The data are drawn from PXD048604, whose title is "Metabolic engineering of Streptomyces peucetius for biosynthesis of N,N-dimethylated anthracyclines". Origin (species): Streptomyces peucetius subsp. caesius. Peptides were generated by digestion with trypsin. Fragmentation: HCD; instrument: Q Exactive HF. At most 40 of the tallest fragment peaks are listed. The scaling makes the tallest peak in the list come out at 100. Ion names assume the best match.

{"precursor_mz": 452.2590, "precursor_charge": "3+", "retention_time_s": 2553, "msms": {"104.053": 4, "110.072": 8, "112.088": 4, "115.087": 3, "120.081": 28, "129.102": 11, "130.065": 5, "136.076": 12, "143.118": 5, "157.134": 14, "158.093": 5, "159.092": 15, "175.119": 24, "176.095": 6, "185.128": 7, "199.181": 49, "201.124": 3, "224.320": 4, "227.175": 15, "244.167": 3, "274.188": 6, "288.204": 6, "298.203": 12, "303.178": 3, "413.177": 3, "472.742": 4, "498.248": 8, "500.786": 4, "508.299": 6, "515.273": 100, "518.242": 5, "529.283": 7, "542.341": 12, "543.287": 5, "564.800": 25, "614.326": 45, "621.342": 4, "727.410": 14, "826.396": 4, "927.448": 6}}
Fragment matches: 175.119 -> y1 | 515.273 -> y4 | 472.742 -> y8^2 | 529.283 -> y9^2 | 564.800 -> y10^2 | 621.342 -> y11^2 | 227.175 -> b2 | 158.093 -> y1-NH3 | 498.248 -> y4-NH3 | 826.396 -> y7-NH3 | 927.448 -> y8-NH3 | 199.181 -> a2 | 157.134 -> int LA-CO | 185.128 -> int LA | 112.088 -> Imm-R-NH3 | 159.092 -> Imm-W
Top candidate: LLALTGRDPGWR (99%)
Mods: none
Monoisotopic mass: 1353.7517 Da
Mass error: +2.5 ppm
Share of listed intensity explained: 58%
Precursor neutral mass: 1353.755 Da
Order not shown by the fragments: T5-D8, P9-W11